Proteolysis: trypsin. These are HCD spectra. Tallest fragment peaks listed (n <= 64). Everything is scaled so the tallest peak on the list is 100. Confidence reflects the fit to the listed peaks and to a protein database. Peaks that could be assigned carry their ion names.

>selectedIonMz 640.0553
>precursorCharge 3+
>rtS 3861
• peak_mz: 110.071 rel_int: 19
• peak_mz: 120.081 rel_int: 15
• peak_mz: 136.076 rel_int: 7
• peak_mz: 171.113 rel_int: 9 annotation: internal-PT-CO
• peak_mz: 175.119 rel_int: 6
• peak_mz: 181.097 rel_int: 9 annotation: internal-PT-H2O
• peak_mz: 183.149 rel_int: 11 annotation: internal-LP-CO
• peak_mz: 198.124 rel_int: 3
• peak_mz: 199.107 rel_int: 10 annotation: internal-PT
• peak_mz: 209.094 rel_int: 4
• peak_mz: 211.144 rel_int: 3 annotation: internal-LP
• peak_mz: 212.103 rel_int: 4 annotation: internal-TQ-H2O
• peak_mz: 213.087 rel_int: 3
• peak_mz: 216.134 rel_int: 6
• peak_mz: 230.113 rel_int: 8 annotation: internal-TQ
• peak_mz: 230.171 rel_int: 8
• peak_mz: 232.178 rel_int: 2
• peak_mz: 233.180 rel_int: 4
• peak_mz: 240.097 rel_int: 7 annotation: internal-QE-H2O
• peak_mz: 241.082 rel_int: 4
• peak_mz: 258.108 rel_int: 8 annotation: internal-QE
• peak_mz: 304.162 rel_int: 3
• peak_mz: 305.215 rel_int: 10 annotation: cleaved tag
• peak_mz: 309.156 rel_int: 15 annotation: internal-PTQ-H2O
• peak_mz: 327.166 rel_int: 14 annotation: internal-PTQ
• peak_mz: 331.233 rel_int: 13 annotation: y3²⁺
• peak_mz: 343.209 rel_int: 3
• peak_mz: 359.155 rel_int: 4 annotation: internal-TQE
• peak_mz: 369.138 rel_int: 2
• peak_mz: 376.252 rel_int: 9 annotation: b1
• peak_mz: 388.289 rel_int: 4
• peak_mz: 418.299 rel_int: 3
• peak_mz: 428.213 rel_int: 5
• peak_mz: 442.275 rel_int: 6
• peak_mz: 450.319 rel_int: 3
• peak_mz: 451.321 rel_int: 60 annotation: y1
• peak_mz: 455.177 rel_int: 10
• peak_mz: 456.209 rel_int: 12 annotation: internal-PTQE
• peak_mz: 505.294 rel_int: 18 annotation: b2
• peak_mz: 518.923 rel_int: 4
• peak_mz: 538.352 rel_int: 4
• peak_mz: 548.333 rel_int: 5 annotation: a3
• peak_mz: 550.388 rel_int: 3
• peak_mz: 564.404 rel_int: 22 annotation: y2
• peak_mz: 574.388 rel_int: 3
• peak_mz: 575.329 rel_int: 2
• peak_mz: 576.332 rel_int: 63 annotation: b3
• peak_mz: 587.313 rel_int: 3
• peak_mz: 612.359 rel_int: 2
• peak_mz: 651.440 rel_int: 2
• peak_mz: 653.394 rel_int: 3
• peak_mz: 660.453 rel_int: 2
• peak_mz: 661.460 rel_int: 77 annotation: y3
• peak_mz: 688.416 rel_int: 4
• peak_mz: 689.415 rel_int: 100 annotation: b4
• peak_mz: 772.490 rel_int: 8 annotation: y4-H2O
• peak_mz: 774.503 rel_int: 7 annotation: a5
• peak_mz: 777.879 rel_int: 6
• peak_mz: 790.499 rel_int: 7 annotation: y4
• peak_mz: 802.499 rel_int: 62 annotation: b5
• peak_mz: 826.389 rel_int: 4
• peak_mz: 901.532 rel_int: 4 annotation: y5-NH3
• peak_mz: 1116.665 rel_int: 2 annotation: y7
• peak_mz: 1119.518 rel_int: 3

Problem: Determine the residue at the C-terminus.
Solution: K, that is, lysine.

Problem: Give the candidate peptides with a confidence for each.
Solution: (tmtpro)-AEALLPTQEPLK(tmtpro) (secure, 99%)